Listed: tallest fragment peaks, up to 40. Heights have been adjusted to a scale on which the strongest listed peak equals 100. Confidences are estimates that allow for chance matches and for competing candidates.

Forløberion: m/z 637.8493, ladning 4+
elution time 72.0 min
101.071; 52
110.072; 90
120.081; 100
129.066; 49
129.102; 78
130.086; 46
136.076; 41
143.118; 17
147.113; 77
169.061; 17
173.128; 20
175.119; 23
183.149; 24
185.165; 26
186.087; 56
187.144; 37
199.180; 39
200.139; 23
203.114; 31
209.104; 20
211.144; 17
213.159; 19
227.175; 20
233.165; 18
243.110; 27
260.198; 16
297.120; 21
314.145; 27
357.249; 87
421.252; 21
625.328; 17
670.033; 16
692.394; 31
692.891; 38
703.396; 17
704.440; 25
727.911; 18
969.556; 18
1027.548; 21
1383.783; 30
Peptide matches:
1) AGGQQVTLTTHAPFGLGAHFTVPLK (prob. 99%)
Mods: none
Error: +3.3 ppm
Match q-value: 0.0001
Protein match: Transmembrane protein 223 (TMEM223, A0PJW6)
Protein positions: 128-152
Protein's organism: Homo sapiens
Measured neutral mass: 2547.368 Da
Order not fixed by the main ion series: A1-G2, Q5-V6, T7-H11, P13-L16, G17-A18, F20-V22
What each peak is:
101.071: a2
110.072: imm H
120.081: imm F
129.066: b2
129.102: y1-H2O
130.086: y1-NH3
147.113: y1
183.149: internal PL-CO
186.087: b3
209.104: internal HA
211.144: internal PL
243.110: internal GGQ
260.198: y2
297.120: b4-NH3
314.145: b4
357.249: y3
421.252: y7^2
670.033: y19^3
692.394: y13^2
692.891: y13^2+i
704.440: y6
727.911: y14^2
969.556: y9
1383.783: y13

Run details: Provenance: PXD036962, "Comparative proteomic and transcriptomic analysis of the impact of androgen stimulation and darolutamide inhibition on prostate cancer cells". Sample organism: Homo sapiens. Protease used: trypsin. Peptides were fragmented with HCD and the spectra were recorded on Q Exactive Plus.